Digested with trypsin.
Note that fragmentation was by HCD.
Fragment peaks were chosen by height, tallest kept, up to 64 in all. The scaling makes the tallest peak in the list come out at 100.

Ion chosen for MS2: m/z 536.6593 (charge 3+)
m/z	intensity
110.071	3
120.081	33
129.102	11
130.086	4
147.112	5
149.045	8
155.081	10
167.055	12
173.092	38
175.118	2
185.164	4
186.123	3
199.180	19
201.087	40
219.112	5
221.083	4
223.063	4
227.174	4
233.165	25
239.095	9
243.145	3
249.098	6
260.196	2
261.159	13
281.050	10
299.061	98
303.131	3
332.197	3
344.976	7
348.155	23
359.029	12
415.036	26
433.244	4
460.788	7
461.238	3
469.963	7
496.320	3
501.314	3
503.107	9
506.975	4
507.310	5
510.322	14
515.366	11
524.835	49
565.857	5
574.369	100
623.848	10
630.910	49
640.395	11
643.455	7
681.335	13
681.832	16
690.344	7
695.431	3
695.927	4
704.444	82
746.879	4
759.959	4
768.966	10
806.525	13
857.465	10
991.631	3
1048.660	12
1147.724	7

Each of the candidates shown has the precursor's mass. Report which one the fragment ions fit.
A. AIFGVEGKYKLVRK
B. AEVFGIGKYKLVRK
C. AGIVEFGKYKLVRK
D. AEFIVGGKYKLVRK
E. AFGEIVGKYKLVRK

Option D, AEFIVGGKYKLVRK.

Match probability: 0.99
Assignments: 120.081 (imm F); 129.102 (y1-H2O); 130.086 (y1-NH3); 147.112 (y1); 173.092 (a2); 186.123 (int. GK); 201.087 (b2); 233.165 (int. FI-CO); 243.145 (int. GGK); 261.159 (int. FI); 348.155 (b3); 433.244 (a4); 461.238 (b4); 469.963 (y12+++); 496.320 (y8++); 515.366 (y4); 524.835 (y9++); 565.857 (y10-NH3++); 574.369 (y10++); 630.910 (y11++); 643.455 (y5); 695.927 (y12-NH3++); 704.444 (y12++); 759.959 (y13-H2O++); 768.966 (y13++); 806.525 (y6); 991.631 (y8); 1048.660 (y9); 1147.724 (y10)